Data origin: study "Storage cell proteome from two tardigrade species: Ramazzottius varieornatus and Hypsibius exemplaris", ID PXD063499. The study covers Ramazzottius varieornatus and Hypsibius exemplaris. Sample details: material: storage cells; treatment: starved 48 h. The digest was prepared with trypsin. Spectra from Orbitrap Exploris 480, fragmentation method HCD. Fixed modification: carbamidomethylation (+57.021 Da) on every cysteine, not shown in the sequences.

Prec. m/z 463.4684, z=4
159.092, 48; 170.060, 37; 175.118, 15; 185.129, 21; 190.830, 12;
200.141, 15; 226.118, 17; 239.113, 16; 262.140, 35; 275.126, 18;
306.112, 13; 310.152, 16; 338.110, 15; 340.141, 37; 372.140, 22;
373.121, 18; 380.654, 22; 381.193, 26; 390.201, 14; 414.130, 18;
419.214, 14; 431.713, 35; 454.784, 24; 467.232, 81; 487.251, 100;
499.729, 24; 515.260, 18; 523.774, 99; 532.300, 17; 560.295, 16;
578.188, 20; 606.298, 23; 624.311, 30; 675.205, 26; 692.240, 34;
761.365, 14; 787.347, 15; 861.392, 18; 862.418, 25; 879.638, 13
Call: WDEM[Oxidation]NILATHHPQDK
Match probability: 99%
Next best: none in contention
Modified residues: oxidation on M4; Theoretical neutral mass: 1849.8417 Da; Mass error: +1.5 ppm; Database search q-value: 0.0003; Protein: Protein phosphatase inhibitor 2 (RvY_03281-1, A0A1D1UQY3); Protein positions: 42-56; Organism: Ramazzottius varieornatus; Neutral mass: 1849.844 Da; Order taken from the database: W1-M4, D14-K15
Peak identities: 159.092 = immonium W | 185.129 = int LA | 226.118 = int PQ | 239.113 = int TH | 262.140 = y(2) | 275.126 = int HH | 310.152 = int ATH | 381.193 = y(6)^2+ | 390.201 = y(3) | 431.713 = y(7)^2+ | 467.232 = y(8)^2+ | 487.251 = y(4) | 515.260 = y(9)-NH3^2+ | 523.774 = y(9)^2+ | 578.188 = b(4) | 606.298 = y(5)-H2O | 624.311 = y(5) | 675.205 = b(5)-NH3 | 692.240 = b(5) | 761.365 = y(6) | 862.418 = y(7)